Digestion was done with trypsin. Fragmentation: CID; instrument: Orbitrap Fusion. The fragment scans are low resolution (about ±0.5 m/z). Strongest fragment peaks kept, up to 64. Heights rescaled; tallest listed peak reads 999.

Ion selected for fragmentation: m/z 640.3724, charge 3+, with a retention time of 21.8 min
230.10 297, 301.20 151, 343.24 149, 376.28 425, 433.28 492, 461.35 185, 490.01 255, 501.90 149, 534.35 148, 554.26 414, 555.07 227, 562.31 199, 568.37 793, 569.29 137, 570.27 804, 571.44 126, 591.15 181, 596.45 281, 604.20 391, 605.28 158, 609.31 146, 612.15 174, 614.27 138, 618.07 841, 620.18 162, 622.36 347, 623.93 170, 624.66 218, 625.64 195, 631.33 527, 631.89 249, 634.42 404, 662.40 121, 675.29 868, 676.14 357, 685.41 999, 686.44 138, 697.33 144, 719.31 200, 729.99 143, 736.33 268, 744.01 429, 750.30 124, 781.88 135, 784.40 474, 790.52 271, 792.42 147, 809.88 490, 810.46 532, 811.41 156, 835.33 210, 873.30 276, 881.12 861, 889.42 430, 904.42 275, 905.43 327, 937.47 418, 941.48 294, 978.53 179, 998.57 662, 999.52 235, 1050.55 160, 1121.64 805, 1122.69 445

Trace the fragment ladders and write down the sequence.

The precursor ion (m/z 640.3724, charge 3+) has a neutral mass of 1918.095 Da.

Stepping through the y ions from the C-terminus, beginning from water plus a proton (19.018):
y1 376.28: +357.26 = K(+229.16)
y2 433.28: +57.00 = G
y3 570.27: +136.99 = H
y4 685.41: +115.14 = D
y5 784.40: +98.99 = V
y7 978.53: +194.13 = tentatively G + H, or P + P, order unknown
Gap between the last y ion and the whole peptide (MH+): 940.57 = a gap (residues unknown)

b series, read from the N-terminus, starting from a proton (1.007):
b1 301.20: +300.19 = A with the terminal +229.16
b(n) 596.45: +295.25 = a gap (residues unknown)
b(n) 697.33: +100.88 = T
b(n) 810.46: +113.13 = L/I
b(n) 941.48: +131.02 = M
b(n) 998.57: +57.09 = G

Across the two ladders, b 998.57 to the complement of y 784.40: 137.14 = H

Partial sequence: [TMT6plex]-A[295.25]TLMGHVDHGK[TMT6plex]. I and L are not distinguished.

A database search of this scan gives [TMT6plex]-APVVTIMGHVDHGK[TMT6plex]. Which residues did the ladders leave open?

- PVV: calculated 295.190, observed 295.25
Calculated mass 1918.086 Da; observed 1918.095 Da.

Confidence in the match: near certain
Fragment ions: 376.28: y1 +K[TMT6plex] | 433.28: y2 +G | 570.27: y3 +H | 685.41: y4 +D | 343.24: y4²⁺ | 784.40: y5 +V | 461.35: y6²⁺ +H | 978.53: y7 +G | 490.01: y7²⁺ | 612.15: y9²⁺ +IM | 662.40: y10²⁺ +T | 809.88: y13²⁺ +PVV | 301.20: b1 +[TMT6plex]-A | 596.45: b4 +PVV | 697.33: b5 +T | 810.46: b6 +I | 941.48: b7 +M | 998.57: b8 +G | 568.37: b9²⁺ +H | 618.07: b10²⁺ +V | 675.29: b11²⁺ +D | 744.01: b12²⁺ +H | 904.42: y6-NH3 | 792.42: b6-H2O | 634.42: p-H2O³⁺ | 571.44: y3 M+1 | 686.44: y4 M+1 | 811.41: b6 M+1 | 999.52: b8 M+1